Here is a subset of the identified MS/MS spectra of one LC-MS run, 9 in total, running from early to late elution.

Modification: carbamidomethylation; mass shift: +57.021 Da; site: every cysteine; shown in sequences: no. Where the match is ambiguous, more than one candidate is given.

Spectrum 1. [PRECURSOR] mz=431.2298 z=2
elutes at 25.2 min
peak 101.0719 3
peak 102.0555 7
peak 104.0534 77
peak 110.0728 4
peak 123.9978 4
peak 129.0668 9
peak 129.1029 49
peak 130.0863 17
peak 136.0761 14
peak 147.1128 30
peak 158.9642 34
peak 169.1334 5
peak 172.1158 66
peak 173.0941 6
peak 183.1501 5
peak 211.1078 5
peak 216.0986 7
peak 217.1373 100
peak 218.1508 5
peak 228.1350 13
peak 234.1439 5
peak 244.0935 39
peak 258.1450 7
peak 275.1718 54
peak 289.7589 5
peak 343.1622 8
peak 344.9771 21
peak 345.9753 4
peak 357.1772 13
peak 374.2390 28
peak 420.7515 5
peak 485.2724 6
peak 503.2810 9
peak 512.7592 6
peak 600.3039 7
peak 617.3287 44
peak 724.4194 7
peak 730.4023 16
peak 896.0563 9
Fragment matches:
- 147.11: y1
- 218.15: y2
- 275.17: y3
- 374.24: y4
- 503.28: y5
- 617.33: y6
- 730.40: y7
- 129.10: y1-18
- 130.09: y1-17
- 258.15: y3-17
- 485.27: y5-18
- 600.30: y6-17
- 217.14: a2
- 101.07: internal GA-28
- 129.07: internal GA
- 216.10: internal NE-28
- 228.14: internal LN
- 244.09: internal NE
- 343.16: internal NEV
- 357.18: internal LNE
- 102.06: immonium E
- 104.05: immonium M
ID: MLNEVGAK (99%)
Formula: C36H64N10O12S | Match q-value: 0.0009 | Measured neutral mass: 860.445 Da

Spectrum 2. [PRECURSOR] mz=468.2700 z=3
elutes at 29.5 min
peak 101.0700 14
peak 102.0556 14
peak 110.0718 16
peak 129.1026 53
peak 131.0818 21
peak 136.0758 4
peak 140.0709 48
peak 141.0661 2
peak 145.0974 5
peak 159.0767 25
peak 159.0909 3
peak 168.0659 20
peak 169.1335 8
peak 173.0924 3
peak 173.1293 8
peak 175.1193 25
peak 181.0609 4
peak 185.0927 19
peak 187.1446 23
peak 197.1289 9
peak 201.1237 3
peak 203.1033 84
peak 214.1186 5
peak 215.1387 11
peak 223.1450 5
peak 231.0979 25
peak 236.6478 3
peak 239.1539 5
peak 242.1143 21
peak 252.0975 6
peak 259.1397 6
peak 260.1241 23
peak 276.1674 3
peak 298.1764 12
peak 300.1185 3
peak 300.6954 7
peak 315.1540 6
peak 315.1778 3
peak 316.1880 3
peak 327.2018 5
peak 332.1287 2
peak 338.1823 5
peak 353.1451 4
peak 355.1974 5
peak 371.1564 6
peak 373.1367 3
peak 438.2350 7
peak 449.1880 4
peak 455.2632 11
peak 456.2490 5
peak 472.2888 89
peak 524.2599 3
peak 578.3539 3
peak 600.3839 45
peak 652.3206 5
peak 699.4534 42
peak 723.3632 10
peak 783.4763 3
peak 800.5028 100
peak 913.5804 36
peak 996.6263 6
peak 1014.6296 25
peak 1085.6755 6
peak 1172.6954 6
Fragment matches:
- 175.12: y1
- 276.17: y2
- 472.29: y4
- 236.65: y4^2
- 600.38: y5
- 300.70: y5^2
- 699.45: y6
- 800.50: y7
- 913.58: y8
- 1014.63: y9
- 1085.68: y10
- 1172.70: y11
- 231.10: b2
- 259.14: y2-17
- 455.26: y4-17
- 783.48: y7-17
- 996.63: y9-18
- 300.12: b3-18
- 371.16: b4-18
- 203.10: a2
- 131.08: internal SA-28
- 141.07: internal SA-18
- 145.10: internal AT-28
- 159.08: internal SA
- 169.13: internal PV-28
- 173.09: internal AT
- 173.13: internal TV-28
- 187.14: internal TL-28
- 197.13: internal PV
- 201.12: internal TV
- 215.14: internal TL
- 242.11: internal SAT-18
- 260.12: internal SAT
- 298.18: internal PVT
- 316.19: internal TLT
- 102.06: immonium E
ID: TESATLTVKPVTR (99%)
Formula: C60H107N17O21 | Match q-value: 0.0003 | Measured neutral mass: 1401.788 Da

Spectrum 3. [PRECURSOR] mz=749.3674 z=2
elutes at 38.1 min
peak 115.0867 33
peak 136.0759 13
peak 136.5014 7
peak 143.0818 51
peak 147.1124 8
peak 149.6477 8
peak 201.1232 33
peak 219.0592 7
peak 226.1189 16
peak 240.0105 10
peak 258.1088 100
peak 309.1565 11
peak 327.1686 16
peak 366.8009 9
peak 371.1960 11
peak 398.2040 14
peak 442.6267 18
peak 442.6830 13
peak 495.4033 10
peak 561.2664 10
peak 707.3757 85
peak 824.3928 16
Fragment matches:
- 147.11: y1
- 707.38: y6
- 143.08: b2
- 258.11: b3
- 371.20: b4
- 115.09: a2
- 226.12: internal PQ
- 309.16: internal PQT-18
- 327.17: internal PQT
- 398.20: internal PQTA
- 561.27: internal PQTAY
- 136.08: immonium Y
ID: AADIEQYPQTAYK (90%)
Formula: C67H100N16O23 | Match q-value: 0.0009 | Measured neutral mass: 1496.720 Da

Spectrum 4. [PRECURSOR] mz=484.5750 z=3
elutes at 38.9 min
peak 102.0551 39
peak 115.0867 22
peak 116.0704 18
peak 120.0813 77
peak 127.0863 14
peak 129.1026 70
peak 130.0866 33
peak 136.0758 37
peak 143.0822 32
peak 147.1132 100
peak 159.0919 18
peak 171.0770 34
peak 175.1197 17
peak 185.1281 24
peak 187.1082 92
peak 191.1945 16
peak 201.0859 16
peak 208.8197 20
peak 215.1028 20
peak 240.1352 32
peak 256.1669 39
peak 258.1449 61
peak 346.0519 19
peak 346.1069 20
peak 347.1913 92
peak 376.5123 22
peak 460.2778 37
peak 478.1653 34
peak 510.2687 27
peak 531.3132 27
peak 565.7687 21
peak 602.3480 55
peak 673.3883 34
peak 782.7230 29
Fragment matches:
- 147.11: y1
- 347.19: y3
- 460.28: y4
- 531.31: y5
- 602.35: y6
- 673.39: y7
- 478.17: b5
- 129.10: y1-18
- 130.09: y1-17
- 258.14: y2-18
- 171.08: b2-64
- 346.11: b3-18
- 256.17: internal AAI
- 102.06: immonium E
ID: M(+15.99)SEGGISTAAAIAEK (99%)
Formula: C59H102N16O24S | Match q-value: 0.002 | Measured neutral mass: 1450.703 Da

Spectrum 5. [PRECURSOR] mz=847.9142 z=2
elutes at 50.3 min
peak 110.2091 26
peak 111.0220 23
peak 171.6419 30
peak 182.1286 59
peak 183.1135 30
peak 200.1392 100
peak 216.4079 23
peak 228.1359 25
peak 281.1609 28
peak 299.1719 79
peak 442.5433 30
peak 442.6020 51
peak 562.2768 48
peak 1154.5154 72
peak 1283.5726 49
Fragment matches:
- 562.28: y5
- 1283.57: y11
- 228.14: b2
- 299.17: b3
- 281.16: b3-18
- 200.14: a2
ID: QVAIENDSYLGQAMR (90%)
Formula: C71H115N21O25S | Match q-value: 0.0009 | Measured neutral mass: 1693.814 Da

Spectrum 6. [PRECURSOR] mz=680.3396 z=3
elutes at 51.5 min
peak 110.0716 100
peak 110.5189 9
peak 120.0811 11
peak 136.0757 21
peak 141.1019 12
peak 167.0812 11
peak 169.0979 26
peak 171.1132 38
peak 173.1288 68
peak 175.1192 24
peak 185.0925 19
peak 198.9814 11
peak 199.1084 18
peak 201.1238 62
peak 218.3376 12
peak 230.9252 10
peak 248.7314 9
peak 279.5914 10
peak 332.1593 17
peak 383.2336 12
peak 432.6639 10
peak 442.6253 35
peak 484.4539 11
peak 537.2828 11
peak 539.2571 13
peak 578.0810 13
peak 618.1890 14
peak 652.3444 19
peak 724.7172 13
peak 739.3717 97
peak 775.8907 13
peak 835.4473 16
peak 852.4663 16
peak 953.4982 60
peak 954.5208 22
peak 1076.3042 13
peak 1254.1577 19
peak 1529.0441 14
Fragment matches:
- 175.12: y1
- 539.26: y5
- 652.34: y6
- 739.37: y7
- 852.47: y8
- 953.50: y9
- 199.11: b2
- 835.45: y8-17
- 537.28: y10-17^2
- 775.89: y14-18^2
- 171.11: a2
- 141.10: internal PA-28
- 167.08: internal PS-18
- 169.10: internal PA
- 173.13: internal IS-28
- 185.09: internal PS
- 201.12: internal IS
- 332.16: internal PAY
- 110.07: immonium H
- 120.08: immonium F
- 136.08: immonium Y
ID: TPSANPAYFHTISLGGSYR (90%)
Formula: C92H135N25O28 | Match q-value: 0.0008 | Measured neutral mass: 2037.997 Da

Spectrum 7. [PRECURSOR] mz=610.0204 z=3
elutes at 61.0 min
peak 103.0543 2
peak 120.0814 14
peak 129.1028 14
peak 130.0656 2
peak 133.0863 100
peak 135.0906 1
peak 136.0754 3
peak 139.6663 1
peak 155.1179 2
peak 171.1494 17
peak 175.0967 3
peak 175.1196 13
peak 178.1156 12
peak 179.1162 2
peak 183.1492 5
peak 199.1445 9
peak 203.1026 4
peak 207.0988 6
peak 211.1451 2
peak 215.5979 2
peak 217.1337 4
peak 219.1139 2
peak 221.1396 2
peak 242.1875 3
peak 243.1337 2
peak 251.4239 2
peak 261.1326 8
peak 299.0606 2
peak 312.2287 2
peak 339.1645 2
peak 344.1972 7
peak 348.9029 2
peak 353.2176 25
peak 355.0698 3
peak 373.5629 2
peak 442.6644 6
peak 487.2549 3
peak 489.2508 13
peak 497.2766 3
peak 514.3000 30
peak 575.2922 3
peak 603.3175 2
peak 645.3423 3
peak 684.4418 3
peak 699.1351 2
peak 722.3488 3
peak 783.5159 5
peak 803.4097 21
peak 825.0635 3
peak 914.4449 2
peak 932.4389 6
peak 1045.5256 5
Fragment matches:
- 175.12: y1
- 514.30: y4
- 645.34: y5
- 803.41: y7
- 1045.53: y9
- 199.14: b2
- 312.23: b3
- 684.44: b6
- 783.52: b7
- 497.28: y4-17
- 914.44: y8-18
- 171.15: a2
- 344.20: internal PFV
- 120.08: immonium F
ID: VVLKPFVLEGTMPIER (99%)
Formula: C85H142N20O22S | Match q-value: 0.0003 | Measured neutral mass: 1827.039 Da

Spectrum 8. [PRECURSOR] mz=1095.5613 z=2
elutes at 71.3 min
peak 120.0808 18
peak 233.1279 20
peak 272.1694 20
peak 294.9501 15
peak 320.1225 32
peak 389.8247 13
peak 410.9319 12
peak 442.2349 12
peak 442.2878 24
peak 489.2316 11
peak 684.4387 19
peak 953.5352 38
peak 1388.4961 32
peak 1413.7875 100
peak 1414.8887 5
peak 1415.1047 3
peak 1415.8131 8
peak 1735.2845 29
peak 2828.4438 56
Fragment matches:
- 272.17: y2
- 684.44: y6
- 953.54: y9
- 1413.79: y13
- 320.12: b3
- 489.23: internal DPYL
- 120.08: immonium F
ID: FGDLTQDPYLSPGDVISIPR (90%)
Formula: C99H152N24O32 | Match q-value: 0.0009 | Measured neutral mass: 2189.108 Da

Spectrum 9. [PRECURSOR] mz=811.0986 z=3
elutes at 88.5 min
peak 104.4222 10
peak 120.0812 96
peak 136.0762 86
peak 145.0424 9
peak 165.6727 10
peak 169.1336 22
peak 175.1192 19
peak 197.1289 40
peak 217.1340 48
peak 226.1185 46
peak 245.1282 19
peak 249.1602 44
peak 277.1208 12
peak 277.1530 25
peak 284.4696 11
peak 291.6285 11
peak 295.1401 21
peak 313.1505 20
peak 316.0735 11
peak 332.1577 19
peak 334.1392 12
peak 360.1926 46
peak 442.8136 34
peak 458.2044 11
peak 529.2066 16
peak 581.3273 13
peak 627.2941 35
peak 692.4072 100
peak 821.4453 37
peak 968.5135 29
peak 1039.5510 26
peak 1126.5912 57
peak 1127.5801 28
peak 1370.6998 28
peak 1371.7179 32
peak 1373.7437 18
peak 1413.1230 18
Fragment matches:
- 175.12: y1
- 692.41: y6
- 821.45: y7
- 968.51: y8
- 1039.55: y9
- 1126.59: y10
- 1370.70: y12
- 277.15: b2
- 249.16: a2
- 169.13: internal PV-28
- 197.13: internal PV
- 217.13: internal PF-28
- 226.12: internal PQ
- 245.13: internal PF
- 295.14: internal PQS-18
- 313.15: internal PQS
- 332.16: internal PFS
- 334.14: internal FEG
- 360.19: internal YPV
- 120.08: immonium F
- 136.08: immonium Y
ID: IYPVYPQSLPFSAFEGFLVTR (90%)
Formula: C119H171N25O30 | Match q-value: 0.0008 | Measured neutral mass: 2430.274 Da

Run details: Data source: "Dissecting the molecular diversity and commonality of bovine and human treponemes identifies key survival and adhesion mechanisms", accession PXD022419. The sample: material: cell pellet. The digestion used trypsin. Which instrument? Q Exactive.